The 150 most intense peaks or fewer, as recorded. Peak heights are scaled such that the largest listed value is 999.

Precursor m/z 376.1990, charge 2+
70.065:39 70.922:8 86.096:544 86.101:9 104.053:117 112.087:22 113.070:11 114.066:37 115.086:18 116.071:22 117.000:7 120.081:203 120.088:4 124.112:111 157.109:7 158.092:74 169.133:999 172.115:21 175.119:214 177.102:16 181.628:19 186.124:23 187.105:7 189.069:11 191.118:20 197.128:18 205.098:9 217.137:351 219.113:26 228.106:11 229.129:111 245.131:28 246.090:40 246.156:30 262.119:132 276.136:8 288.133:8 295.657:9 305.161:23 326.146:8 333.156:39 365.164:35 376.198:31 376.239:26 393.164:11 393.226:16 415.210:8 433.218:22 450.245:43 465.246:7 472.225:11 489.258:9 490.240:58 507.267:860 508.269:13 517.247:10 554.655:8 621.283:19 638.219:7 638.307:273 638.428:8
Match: LMGGFAR - very strong, 99%
Mods: none
Precursor error: -1.6 ppm
Explained intensity: 68%
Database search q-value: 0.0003
Protein's organism: Arabidopsis thaliana
What each peak is: {"86.10": "Imm-L/I", "104.05": "Imm-M", "112.09": "Imm-R-NH3", "120.08": "Imm-F", "157.11": "y1-H2O", "158.09": "y1-NH3", "175.12": "y1", "177.10": "int GF-CO", "189.07": "int MG", "191.12": "int FA-CO", "205.10": "int GF", "217.14": "a2", "219.11": "int FA", "229.13": "y2-NH3", "245.13": "b2", "246.09": "int MGG", "246.16": "y2", "262.12": "int GGF", "276.14": "int GFA", "333.16": "int GGFA", "376.20": "parent^2", "393.23": "y3", "433.22": "y4-NH3", "450.25": "y4", "490.24": "y5-NH3", "507.27": "y5", "508.27": "y5 M+1", "621.28": "y6-NH3", "638.31": "y6"}

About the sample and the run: Material from Arabidopsis thaliana was analysed. Sample details: genotype: DCS2 overexpression (YFP tag); treatment: immunoprecipitation bait DCS2 (YFP tag). enzyme=trypsin. Which instrument and fragmentation? Orbitrap Fusion and HCD.